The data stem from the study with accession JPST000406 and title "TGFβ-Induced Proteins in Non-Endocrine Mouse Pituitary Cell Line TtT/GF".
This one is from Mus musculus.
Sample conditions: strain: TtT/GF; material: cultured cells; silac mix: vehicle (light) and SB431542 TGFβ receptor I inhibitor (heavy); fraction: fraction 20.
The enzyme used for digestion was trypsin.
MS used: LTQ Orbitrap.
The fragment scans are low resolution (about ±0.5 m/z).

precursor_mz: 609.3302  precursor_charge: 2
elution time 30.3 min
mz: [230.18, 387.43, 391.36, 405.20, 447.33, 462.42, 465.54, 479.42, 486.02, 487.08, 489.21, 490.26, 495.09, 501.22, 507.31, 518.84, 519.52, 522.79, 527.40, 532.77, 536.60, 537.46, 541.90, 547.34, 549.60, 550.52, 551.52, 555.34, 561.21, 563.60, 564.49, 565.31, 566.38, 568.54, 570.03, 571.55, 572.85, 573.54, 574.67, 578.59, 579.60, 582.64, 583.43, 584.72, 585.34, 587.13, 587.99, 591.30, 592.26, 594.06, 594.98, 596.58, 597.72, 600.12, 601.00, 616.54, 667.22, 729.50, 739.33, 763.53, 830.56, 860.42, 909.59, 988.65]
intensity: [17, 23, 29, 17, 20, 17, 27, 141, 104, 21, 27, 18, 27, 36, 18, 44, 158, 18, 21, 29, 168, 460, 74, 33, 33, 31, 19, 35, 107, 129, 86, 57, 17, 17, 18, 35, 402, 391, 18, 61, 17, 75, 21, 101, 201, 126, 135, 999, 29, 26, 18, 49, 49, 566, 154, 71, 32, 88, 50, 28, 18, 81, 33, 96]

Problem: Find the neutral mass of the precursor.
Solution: 1216.646 Da = 2 × (m/z − 1.00728).

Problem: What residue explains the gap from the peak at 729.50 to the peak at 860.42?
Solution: A residue mass of 131.04, that of methionine (M), matches the observed gap of 130.92.

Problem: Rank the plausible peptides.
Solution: TQQMLHGLQR(+6) (prob. 0.99)

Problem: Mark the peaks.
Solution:
m/z 479.42: y4
m/z 616.54: y5
m/z 729.50: y6
m/z 860.42: y7
m/z 988.65: y8
m/z 230.18: b2
m/z 489.21: b4
m/z 739.33: b6
m/z 909.59: b8
m/z 519.52: b9^2
m/z 585.34: b5-NH3
m/z 600.12: p-H2O^2

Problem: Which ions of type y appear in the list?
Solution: y4, y5, y6, y7 and y8.